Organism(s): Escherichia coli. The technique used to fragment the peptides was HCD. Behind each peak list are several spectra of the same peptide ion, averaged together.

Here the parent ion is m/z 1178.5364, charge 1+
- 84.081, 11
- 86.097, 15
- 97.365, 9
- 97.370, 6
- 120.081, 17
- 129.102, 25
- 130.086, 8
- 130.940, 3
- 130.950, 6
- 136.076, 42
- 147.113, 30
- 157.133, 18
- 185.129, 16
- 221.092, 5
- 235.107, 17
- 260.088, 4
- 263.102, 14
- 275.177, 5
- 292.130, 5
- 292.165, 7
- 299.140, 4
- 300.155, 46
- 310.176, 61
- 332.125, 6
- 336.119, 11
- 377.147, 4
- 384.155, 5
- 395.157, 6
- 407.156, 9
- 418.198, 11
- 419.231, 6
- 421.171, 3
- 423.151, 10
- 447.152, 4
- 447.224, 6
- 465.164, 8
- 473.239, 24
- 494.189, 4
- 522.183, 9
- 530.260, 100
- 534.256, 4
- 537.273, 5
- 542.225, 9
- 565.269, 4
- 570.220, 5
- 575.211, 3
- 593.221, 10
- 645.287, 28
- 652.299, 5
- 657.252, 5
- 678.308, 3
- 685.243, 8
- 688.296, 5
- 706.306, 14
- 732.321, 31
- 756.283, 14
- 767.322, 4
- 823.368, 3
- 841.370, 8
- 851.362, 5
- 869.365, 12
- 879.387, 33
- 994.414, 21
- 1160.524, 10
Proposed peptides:
  AIDFSDGYYK (confidence 99%)
Modifications: none
Cleavages seen: 8 of 9
From protein: Glutamine-binding periplasmic protein (glnH, P0AEQ3)
Position in protein: 100-109
Organism: Escherichia coli
Ions assigned:
y1	147.11
y2	310.18
y3	473.24
y4	530.26
y5	645.29
y6	732.32
y7	879.39
y8	994.41
b2	185.13
b3	300.16
b4	447.22
b5	534.26
b7	706.31
b8	869.37
y1-H2O	129.10
y2-H2O	292.17
b7-H2O	688.30
b8-H2O	851.36
a2	157.13
a4	419.23
a7	678.31
a8	841.37
prec-H2O	1160.52
internal GY	221.09
internal FS	235.11
internal SDG	260.09
internal DF	263.10
internal DGY	336.12
internal GYY	384.16
internal FSDG	407.16
internal SDGY	423.15
internal DFSD	465.16
Imm-K-NH3	84.08
Imm-L/I	86.10
Imm-F	120.08
Imm-Y	136.08